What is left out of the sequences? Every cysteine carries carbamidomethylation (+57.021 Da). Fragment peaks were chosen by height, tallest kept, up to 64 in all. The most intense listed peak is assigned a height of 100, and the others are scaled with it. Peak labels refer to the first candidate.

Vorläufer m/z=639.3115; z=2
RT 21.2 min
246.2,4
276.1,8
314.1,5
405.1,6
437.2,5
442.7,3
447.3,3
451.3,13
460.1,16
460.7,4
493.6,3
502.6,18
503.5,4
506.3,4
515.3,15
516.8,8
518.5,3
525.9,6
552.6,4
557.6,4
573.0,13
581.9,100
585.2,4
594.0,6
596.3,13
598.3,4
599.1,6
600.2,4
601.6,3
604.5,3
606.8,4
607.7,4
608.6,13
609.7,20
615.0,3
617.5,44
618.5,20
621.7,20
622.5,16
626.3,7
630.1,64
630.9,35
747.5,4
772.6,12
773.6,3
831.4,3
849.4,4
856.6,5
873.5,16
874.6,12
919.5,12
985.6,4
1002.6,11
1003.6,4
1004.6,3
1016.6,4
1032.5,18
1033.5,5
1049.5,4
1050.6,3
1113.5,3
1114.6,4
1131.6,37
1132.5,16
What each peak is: 581.9 = y9 2+, 630.1 = p-H2O 2+, 1131.6 = b9, 1032.5 = b8, 1132.5 = b9 isotope, 873.5 = y7, 515.3 = y4, 573.0 = y9-H2O 2+, 772.6 = y6, 1002.6 = y8, 276.1 = b2, 405.1 = b3, 856.6 = y7-NH3, 1033.5 = b8 isotope, 506.3 = b4, 1003.6 = y8 isotope, 246.2 = y2, 985.6 = y8-NH3, 773.6 = y6 isotope, 1113.5 = b9-H2O
Putative peptide: DCETEQRIVK 99%
Modified residues: only the fixed ones
Elemental formula: C51H88N16O20S
Calculated mass: 1276.6082 Da
Precursor mass error: +0.2 ppm
Matched intensity: 48%
Cleavages seen: 7 of 9
Organism: Bacillus subtilis
Observed mass: 1276.608 Da
Order not shown by the fragments: E5-Q6, R7-I8

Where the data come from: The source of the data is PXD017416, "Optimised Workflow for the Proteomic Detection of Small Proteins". In terms of species, the sample is from Bacillus subtilis subsp. subtilis str. 168. Recorded for this sample: strain: 168 trp+; material: cells; extract: Lys-C digest; method: LTQ Orbitrap Elite, CID. The technique used to fragment the peptides was CID. The fragment scans are low resolution (about ±0.5 m/z).